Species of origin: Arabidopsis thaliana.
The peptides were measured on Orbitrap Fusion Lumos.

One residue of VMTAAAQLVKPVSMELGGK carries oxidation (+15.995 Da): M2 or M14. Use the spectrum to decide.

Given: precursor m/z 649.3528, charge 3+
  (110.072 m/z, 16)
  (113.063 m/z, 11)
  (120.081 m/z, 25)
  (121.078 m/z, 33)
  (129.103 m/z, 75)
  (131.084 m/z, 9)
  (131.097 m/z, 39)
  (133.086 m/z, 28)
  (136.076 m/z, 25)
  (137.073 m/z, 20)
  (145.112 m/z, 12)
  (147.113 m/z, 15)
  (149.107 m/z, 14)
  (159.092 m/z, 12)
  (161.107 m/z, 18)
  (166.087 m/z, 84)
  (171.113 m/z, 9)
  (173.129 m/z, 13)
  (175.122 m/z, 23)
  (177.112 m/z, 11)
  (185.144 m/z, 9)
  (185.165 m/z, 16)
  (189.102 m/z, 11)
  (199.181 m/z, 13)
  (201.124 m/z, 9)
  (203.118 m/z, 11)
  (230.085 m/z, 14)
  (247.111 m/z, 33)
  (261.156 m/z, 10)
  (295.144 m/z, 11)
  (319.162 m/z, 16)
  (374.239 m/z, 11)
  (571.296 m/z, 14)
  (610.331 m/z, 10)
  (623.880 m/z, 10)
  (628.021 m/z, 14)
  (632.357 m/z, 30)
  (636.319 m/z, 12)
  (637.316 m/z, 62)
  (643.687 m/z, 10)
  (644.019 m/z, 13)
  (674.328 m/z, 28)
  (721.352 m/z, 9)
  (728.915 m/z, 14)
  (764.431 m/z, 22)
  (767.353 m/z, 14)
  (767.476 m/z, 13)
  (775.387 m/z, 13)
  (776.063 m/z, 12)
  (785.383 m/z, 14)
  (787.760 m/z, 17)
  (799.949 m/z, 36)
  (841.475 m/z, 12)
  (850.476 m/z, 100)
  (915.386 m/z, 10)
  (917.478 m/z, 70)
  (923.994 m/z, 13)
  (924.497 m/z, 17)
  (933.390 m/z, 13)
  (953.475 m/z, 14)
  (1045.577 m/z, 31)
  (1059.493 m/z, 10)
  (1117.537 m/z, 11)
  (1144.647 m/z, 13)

y16++ at 799.949, y17++ at 850.476 and y9 at 917.478 will fit M2 but will not fit M14. The modification is on M2: VM[Oxidation]TAAAQLVKPVSMELGGK.

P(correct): 0.99
Fragment assignments: y1-H2O = 129.103; y3++ = 131.084; y1 = 147.113; b2 = 247.111; y3 = 261.156; y4 = 374.239; p-CH4SO+++ = 628.021; p-NH3+++ = 643.687; p-NH3+++ isotope = 644.019; y7 = 721.352; y14++ = 728.915; y15++ = 764.431; b8-NH3 = 785.383; y16++ = 799.949; y17-H2O++ = 841.475; y17++ = 850.476; y9 = 917.478; y18++ = 923.994; y18++ isotope = 924.497; y10 = 1045.577; y11 = 1144.647